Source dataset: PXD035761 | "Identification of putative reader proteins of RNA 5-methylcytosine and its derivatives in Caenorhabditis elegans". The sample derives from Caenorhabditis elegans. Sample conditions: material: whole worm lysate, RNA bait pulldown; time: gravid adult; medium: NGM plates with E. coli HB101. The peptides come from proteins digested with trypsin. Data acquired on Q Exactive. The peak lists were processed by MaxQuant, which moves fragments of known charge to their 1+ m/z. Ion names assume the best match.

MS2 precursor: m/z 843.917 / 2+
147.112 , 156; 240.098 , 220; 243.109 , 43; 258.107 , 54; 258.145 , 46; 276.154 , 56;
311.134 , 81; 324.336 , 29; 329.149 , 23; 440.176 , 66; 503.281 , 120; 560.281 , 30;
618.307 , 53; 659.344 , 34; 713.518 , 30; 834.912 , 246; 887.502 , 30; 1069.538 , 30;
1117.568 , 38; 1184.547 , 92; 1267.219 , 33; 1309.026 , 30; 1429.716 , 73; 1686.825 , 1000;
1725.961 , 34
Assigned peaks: 147.112 [y1], 276.154 [y2], 503.281 [y4], 618.307 [y5], 1429.716 [y12], 258.107 [b2], 329.149 [b3], 1184.547 [b10], 258.145 [y2-H2O], 240.098 [b2-H2O], 311.134 [b3-H2O], 440.176 [b4-H2O], 834.912 [p-H2O++], 1686.825 [p]
Peptide call: EQAEINDRLN(+0.98)NLEK
P(correct): 99%
Next best: none
PTMs: deamidation on N10; Elemental formula: C69H115N21O28; Calculated mass: 1685.8220 Da; Intensity explained: 86%; Cleavages seen: 6 of 13; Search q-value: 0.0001; Taxon: Caenorhabditis elegans; Observed mass: 1685.819 Da